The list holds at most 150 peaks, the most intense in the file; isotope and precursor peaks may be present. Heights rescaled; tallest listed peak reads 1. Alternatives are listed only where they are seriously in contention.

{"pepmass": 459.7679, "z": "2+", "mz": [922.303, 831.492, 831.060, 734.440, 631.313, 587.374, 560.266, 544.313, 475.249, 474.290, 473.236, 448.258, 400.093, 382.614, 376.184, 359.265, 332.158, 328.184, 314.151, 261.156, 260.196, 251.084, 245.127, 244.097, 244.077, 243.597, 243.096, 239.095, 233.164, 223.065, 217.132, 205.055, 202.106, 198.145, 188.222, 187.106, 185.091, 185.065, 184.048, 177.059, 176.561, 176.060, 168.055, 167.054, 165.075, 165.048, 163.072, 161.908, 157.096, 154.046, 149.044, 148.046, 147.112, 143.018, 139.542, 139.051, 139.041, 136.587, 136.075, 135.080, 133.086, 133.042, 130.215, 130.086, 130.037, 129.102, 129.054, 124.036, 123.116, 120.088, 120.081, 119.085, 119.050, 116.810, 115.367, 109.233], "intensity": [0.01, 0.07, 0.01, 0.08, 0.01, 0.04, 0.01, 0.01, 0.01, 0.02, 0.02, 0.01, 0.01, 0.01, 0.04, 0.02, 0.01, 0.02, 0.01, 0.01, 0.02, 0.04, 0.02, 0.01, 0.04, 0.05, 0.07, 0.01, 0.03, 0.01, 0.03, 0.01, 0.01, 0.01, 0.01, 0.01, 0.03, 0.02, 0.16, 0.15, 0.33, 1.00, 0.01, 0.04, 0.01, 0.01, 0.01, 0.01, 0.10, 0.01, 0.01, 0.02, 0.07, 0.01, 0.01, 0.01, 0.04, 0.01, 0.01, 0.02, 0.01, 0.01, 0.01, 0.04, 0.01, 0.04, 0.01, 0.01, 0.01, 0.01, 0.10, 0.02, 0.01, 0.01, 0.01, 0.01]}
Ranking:
1) SPFLDVLK, 0.99
Monoisotopic mass: 917.5222 Da
Mass error: -1.1 ppm
Matched intensity: 23%
Bonds covered: 7 of 7
Protein: Hsp90 family chaperone (DASC09_009120, A0AAV5QG49)
Measured neutral mass: 917.521 Da
Specificity: one end was not made by the enzyme
Residues the ladder does not order: none
Fragment matches: 147.112 y1, 260.196 y2, 359.265 y3, 474.290 y4, 587.374 y5, 734.440 y6, 831.492 y7, 185.091 b2, 332.158 b3, 560.266 b5, 129.102 y1-H2O, 130.086 y1-NH3, 314.151 b3-H2O, 157.096 a2, 328.184 LDV internal, 376.184 FLD internal, 473.236 PFLD internal, 120.081 Imm-F

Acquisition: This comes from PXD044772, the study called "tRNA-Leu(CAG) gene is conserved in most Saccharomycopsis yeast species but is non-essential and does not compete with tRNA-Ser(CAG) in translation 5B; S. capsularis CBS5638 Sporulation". Material from Saccharomycopsis capsularis was analysed. Sample conditions: strain: CBS5638; material: cells; treatment: sporulation; time: 24 days; medium: YM agar. Proteolysis: trypsin. Recorded on Q Exactive. Peaks come from MaxQuant's processed lists, in which most multiply charged fragments are given as 1+.